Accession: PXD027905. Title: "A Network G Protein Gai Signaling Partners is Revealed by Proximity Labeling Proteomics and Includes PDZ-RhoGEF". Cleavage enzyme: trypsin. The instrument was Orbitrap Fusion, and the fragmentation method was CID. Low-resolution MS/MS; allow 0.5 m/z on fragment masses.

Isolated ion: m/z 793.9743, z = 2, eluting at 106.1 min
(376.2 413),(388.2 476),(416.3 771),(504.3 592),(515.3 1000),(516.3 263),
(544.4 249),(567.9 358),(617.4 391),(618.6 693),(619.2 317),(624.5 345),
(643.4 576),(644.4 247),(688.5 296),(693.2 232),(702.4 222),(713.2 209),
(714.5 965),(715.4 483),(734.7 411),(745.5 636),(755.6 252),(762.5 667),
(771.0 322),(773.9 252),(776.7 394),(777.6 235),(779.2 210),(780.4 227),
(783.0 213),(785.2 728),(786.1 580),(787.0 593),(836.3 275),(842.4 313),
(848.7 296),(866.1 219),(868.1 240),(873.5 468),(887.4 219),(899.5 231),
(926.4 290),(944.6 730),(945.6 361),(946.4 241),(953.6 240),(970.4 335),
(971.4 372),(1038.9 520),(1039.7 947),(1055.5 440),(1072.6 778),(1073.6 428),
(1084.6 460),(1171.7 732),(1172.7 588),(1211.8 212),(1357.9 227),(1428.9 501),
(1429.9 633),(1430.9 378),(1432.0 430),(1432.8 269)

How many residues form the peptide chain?
Its length is 10 residues.

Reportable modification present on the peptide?
Yes. What should be reported: a TMT 6/10/11-plex tag on the N-terminus and a TMT 6/10/11-plex tag on K10.

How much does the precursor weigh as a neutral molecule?
(m/z − 1.00728) × 2 = 1585.934 Da.

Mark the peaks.
376.2: y1 +K[TMT6plex], 504.3: y2 +Q, 617.4: y3 +L, 688.5: y4 +A, 745.5: y5 +G, 873.5: y6 +Q, 944.6: y7 +A, 1072.6: y8 +Q, 1171.7: y9 +V, 416.3: b1 +[TMT6plex]-W, 515.3: b2 +V, 643.4: b3 +Q, 714.5: b4 +A, 842.4: b5 +Q, 899.5: b6 +G, 970.4: b7 +A, 1211.8: b9 +LQ, 388.2: a1, 785.2: parent-H2O²⁺, 516.3: b2 13C, 644.4: b3 13C, 715.4: b4 13C, 945.6: y7 13C, 1073.6: y8 13C, 1172.7: y9 13C

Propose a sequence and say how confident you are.
[TMT6plex]-WVQAQGALQK[TMT6plex], very strong, 99%

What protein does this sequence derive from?
HAUS augmin-like complex subunit 5 (HAUS5, O94927), residues 621 to 630.

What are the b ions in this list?
b1, b2, b3, b4, b5, b6, b7 and b9.

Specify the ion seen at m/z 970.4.
m/z 970.4, ion b7, the first 7 residues (WVQAQGA), charge 1+.